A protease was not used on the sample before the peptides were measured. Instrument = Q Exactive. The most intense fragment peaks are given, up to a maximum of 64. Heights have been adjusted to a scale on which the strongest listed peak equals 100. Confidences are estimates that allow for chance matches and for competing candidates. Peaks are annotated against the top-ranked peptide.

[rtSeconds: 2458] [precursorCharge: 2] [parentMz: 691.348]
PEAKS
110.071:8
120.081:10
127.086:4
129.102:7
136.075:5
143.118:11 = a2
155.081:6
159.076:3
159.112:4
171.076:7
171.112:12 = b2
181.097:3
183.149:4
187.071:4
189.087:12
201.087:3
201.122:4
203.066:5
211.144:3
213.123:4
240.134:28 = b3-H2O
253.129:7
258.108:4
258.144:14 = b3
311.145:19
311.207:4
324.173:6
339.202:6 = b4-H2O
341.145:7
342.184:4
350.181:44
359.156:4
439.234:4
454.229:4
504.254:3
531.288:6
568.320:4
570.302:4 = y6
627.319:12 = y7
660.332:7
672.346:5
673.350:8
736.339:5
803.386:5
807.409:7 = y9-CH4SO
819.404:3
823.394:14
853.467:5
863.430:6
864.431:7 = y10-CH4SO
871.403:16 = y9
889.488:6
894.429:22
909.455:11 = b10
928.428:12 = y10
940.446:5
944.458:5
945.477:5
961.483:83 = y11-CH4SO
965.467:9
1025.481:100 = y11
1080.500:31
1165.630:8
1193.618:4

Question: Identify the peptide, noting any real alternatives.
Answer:
1. GISVPGPM[+15.9949]GPSGPRG	99%

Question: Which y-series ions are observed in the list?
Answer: y6, y7, y9, y10 and y11.

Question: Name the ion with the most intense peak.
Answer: The annotation at m/z 1025.481 is y11, which stands for the last 11 residues (PGPMGPSGPRG), charge 1+.